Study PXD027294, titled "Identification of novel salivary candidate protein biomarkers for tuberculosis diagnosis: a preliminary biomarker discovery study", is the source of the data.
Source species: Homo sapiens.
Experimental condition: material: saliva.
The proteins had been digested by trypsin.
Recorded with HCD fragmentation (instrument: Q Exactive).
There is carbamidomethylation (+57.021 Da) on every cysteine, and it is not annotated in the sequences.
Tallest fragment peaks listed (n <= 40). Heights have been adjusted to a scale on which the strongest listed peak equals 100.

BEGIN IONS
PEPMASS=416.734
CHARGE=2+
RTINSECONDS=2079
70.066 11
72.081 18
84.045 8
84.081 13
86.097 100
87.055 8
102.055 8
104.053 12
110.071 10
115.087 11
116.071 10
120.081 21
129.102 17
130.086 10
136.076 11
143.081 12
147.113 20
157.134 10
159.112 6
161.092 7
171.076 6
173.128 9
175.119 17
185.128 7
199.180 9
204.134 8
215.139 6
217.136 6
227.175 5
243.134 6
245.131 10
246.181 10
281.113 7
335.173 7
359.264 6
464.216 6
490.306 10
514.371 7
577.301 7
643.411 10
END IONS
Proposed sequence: AALLEMGK
Posterior probability: 99%
Molecular formula: C36H65N9O11S | Calculated monoisotopic mass: 831.4524 Da | Share of listed intensity explained: 59% | Protein match: Alpha-2-macroglobulin-like protein 1 (A2ML1, A8K2U0) | Protein's organism: Homo sapiens | Observed mass: 831.453 Da
Annotated peaks:
- Imm-E-H2O, 84.045
- Imm-K-NH3, 84.081
- Imm-L/I, 86.097
- Imm-E, 102.055
- Imm-M, 104.053
- a2+, 115.087
- y1-H2O+, 129.102
- y1-NH3+, 130.086
- b2+, 143.081
- y1+, 147.113
- int AL-CO, 157.134
- int AL, 185.128
- int LL-CO, 199.180
- y2+, 204.134
- int LE-CO, 215.139
- int LL, 227.175
- int LE, 243.134
- y3+, 335.173
- y4+, 464.216
- y5+, 577.301